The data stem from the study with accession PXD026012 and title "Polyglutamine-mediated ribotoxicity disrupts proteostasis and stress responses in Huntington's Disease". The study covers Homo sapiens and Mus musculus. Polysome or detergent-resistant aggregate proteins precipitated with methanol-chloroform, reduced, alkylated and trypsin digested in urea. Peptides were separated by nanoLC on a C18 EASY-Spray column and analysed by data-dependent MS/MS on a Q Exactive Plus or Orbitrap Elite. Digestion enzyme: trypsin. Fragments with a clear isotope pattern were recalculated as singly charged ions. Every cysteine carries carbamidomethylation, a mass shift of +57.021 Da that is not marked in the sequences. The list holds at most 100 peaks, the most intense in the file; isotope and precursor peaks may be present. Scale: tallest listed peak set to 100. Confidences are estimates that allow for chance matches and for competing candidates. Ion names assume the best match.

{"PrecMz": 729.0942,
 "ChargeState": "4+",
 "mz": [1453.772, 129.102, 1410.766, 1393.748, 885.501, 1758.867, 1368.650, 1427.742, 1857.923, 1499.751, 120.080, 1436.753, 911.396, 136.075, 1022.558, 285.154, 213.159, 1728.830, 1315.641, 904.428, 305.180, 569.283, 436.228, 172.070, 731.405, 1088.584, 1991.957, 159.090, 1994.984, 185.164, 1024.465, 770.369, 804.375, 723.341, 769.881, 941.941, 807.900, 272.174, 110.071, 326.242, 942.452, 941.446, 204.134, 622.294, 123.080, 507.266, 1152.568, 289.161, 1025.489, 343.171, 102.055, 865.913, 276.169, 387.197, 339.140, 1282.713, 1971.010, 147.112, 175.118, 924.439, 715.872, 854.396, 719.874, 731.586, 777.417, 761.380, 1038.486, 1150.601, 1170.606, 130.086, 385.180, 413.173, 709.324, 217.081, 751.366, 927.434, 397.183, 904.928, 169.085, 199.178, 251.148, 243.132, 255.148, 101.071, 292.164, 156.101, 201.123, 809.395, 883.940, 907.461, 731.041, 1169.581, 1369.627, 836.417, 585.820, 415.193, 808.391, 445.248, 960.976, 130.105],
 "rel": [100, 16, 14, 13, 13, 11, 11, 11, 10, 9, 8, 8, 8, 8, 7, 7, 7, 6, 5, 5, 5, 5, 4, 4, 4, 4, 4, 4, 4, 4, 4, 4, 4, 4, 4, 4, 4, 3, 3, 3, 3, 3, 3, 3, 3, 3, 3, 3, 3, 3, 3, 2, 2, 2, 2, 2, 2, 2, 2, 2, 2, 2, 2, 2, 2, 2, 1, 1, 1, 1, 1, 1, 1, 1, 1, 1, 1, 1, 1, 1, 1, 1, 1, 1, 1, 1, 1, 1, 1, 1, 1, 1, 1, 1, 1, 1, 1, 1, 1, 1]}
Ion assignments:
y1 175.12
y3 289.16
y4 436.23
y5 507.27
y6 622.29
y7 723.34
y9 911.40
y11 1152.57
y12 1315.64
y14 1499.75
y15 2+ 807.90
y16 1728.83
b2 276.17
b6 761.38
b7 924.44
b8 1038.49
imm. E 102.06
imm. F 120.08
imm. Y 136.08
ID: FKLEENYNM[+15.9949]NDALYKLGMTDAFGGR
Est. probability: 0.99
Chemical formula: C128H193N33O41S2
Calculated monoisotopic mass: 2912.3473 Da
Error: +0.1 ppm
Explained intensity: 18%
Bonds covered: 16 of 24
Measured neutral mass: 2912.348 Da